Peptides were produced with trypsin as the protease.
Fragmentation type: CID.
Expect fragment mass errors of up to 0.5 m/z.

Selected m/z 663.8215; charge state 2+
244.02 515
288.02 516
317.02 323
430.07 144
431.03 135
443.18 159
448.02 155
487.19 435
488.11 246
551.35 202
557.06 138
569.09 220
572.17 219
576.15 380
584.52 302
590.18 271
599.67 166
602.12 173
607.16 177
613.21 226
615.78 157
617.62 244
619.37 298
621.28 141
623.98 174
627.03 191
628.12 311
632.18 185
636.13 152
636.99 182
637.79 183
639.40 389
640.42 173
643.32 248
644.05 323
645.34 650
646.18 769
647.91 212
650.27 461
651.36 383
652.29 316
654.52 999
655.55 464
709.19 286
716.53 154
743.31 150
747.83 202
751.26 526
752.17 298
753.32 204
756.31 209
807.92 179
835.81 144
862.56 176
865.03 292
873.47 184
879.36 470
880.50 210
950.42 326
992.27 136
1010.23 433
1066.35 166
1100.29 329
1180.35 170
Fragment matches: y3 +GLK = 317.02; y5 +GI = 487.19; y6 +Y = 650.27; y7 +T = 751.26; y8 +Q = 879.36; y9 +A = 950.42; y12^2 +SCD = 628.12; b5 = 448.02; b6 +Q = 576.15; b10 = 1010.23; b12 +GL = 1180.35; b3-18 = 244.02; b5-18 = 430.07; b10-18 = 992.27; precursor-18^2 = 654.52; y7+i = 752.17; y8+i = 880.50
Rank 1: ASCDAQTYGIGLK
P(correct): 99%
Could also be: -
Error: -0.1 ppm; Explained intensity: 35%; Precursor neutral mass: 1325.628 Da; Residues whose order the peaks leave open: S2-D4, G9-I10, G11-L12